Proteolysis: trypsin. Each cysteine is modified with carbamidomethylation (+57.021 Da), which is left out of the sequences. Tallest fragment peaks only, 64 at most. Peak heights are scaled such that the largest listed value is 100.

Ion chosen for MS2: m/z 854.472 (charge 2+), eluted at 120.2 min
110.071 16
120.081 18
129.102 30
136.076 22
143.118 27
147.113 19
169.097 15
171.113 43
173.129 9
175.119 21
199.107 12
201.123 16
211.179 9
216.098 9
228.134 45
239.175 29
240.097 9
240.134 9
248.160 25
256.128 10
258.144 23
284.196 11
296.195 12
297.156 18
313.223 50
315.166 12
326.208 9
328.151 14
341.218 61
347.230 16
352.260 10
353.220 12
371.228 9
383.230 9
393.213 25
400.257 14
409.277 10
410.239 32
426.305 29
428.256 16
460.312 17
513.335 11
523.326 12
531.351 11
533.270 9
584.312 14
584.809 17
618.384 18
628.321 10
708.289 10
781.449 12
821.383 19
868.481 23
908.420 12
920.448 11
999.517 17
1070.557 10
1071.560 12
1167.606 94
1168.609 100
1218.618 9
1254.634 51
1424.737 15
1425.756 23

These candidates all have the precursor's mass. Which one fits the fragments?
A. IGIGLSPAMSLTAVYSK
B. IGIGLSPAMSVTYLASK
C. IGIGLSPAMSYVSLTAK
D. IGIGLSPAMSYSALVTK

D, i.e. IGIGLSPAMSYSALVTK. b and y ions matched to peaks: 12 for A, 12 for B, 13 for C and 17 for D.

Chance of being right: 99%
Peak identities: y1-H2O at 129.102, immonium Y at 136.076, a2 at 143.118, y1 at 147.113, PA internal at 169.097, b2 at 171.113, LS-CO internal at 173.129, LS internal at 201.123, GIG internal at 228.134, GLS-H2O internal at 240.134, y2 at 248.160, SPA internal at 256.128, GLS internal at 258.144, b3 at 284.196, a4 at 313.223, b4 at 341.218, y3 at 347.230, IGLS internal at 371.228, y4 at 460.312, y5-H2O at 513.335, b6-H2O at 523.326, y5 at 531.351, y11^2 at 584.312, y11^2 iso1 at 584.809, y6 at 618.384, y7 at 781.449, y8 at 868.481, y9 at 999.517, y10 at 1070.557, y10 iso1 at 1071.560, y11 at 1167.606, y11 iso1 at 1168.609, y12 at 1254.634, y14 at 1424.737